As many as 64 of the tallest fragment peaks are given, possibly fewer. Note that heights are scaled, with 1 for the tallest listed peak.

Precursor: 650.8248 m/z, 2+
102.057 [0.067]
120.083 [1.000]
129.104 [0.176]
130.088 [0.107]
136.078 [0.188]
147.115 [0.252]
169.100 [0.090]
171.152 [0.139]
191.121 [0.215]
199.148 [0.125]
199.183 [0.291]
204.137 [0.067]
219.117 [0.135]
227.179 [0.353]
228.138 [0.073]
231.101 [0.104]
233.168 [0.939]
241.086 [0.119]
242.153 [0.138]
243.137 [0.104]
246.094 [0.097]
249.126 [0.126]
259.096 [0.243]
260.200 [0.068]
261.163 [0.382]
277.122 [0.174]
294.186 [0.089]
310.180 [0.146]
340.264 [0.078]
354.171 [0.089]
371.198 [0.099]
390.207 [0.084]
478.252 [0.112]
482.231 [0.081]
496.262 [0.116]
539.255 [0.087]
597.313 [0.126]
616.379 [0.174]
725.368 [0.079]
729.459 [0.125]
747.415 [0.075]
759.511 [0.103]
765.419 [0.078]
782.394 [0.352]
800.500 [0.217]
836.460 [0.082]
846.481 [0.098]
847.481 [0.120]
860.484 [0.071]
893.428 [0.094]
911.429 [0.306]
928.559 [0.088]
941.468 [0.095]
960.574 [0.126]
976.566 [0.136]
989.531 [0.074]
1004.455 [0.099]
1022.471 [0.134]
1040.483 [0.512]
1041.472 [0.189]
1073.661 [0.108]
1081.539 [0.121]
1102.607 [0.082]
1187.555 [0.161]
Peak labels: 102.06 (E immonium) | 120.08 (F immonium) | 129.10 (y1-H2O) | 130.09 (y1-NH3) | 147.12 (y1) | 231.10 (EE-CO internal) | 233.17 (a2) | 241.09 (EE-H2O internal) | 249.13 (FE-CO internal) | 259.10 (EE internal) | 261.16 (b2) | 277.12 (FE internal) | 294.19 (y2) | 390.21 (b3) | 478.25 (y3-H2O) | 496.26 (y3) | 597.31 (y4) | 725.37 (y6) | 782.39 (y7) | 893.43 (y8-H2O) | 1022.47 (y9-H2O) | 1040.48 (y9) | 1187.56 (y10)
Possible sequences:
- IFEEGGATW[Oxidation]FK (70%)
Neutral mass: 1299.635 Da

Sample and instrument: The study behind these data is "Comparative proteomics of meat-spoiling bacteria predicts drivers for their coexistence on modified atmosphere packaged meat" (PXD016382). The sample: material: bacterial cells; medium: meat simulation medium; time: exponential growth phase. The sample was digested using trypsin. The spectra come from Q Exactive HF-X, and fragmentation was by HCD.